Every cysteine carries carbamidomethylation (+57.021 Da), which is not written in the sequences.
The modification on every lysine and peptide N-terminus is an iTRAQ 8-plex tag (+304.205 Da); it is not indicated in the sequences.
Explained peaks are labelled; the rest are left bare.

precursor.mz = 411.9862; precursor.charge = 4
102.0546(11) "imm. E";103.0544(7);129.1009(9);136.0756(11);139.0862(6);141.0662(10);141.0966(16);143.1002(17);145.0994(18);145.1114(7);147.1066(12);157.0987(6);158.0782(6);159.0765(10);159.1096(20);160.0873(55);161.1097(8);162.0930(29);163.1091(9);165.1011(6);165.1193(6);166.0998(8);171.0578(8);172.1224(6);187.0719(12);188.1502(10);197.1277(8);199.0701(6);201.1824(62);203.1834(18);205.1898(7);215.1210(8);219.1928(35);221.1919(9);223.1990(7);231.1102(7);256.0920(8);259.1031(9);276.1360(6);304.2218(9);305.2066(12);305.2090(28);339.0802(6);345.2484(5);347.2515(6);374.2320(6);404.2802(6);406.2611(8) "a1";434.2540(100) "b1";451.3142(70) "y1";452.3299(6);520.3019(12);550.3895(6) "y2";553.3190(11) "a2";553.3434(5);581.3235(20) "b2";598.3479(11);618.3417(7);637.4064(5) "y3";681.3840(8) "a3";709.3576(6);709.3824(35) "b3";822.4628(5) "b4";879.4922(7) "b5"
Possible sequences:
  EFQLGESVK - 0.99
Mods: only the fixed ones | Cleavages seen: 8 of 8 | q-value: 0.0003 | Precursor neutral mass: 1643.916 Da | Order not shown by the fragments: none

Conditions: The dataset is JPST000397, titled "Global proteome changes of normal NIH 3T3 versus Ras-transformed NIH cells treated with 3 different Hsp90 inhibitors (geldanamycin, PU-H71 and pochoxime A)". This one is from Mus musculus. Experimental condition: material: cultured fibroblast cells; time: 24 h treatment; medium: DMEM with 10% fetal bovine serum; mixed in run: normal NIH-3T3 and Ras-transformed NIH-3T3 cells treated with vehicle (DMSO), geldanamycin, PU-H71 or pochoxime A. The proteins had been digested by trypsin. MS/MS acquired on TripleTOF 5600.